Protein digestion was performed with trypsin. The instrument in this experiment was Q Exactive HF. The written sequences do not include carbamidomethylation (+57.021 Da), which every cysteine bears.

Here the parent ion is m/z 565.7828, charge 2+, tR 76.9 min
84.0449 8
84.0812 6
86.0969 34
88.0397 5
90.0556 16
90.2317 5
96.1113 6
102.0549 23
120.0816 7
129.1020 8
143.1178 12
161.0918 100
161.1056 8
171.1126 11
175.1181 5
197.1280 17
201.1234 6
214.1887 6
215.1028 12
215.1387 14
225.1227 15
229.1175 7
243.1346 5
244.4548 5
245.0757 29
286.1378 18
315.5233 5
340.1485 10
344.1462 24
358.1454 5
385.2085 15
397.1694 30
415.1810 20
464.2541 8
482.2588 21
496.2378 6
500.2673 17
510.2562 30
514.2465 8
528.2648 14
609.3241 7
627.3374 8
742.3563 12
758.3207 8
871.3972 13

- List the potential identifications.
  ELDGLVDEVAA [confident]

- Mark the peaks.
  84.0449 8 Imm-E-H2O
84.0812 6 n/a
86.0969 34 Imm-L/I
88.0397 5 Imm-D
90.0556 16 y1
90.2317 5 n/a
96.1113 6 n/a
102.0549 23 a1
120.0816 7 n/a
129.1020 8 n/a
143.1178 12 int(GL-CO)
161.0918 100 y2
161.1056 8 n/a
171.1126 11 int(GL)
175.1181 5 n/a
197.1280 17 n/a
201.1234 6 int(LD-CO)
214.1887 6 n/a
215.1028 12 int(VD)
215.1387 14 a2
225.1227 15 b2-H2O
229.1175 7 int(LD)
243.1346 5 b2
244.4548 5 n/a
245.0757 29 int(DE)
286.1378 18 int(LDG)
315.5233 5 n/a
340.1485 10 b3-H2O
344.1462 24 int(VDE)
358.1454 5 n/a
385.2085 15 int(DGLV)
397.1694 30 b4-H2O
415.1810 20 b4
464.2541 8 n/a
482.2588 21 n/a
496.2378 6 n/a
500.2673 17 a5
510.2562 30 b5-H2O
514.2465 8 n/a
528.2648 14 b5
609.3241 7 b6-H2O
627.3374 8 b6
742.3563 12 b7
758.3207 8 n/a
871.3972 13 b8

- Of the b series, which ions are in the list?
  b2, b4, b5, b6, b7 and b8.

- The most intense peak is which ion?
  It is y2 at m/z 161.0918: the last 2 residues (AA), charge 1+.

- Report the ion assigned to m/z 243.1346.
  The peak at m/z 243.1346 is assigned to b2, which represents the first 2 residues (EL), charge 1+.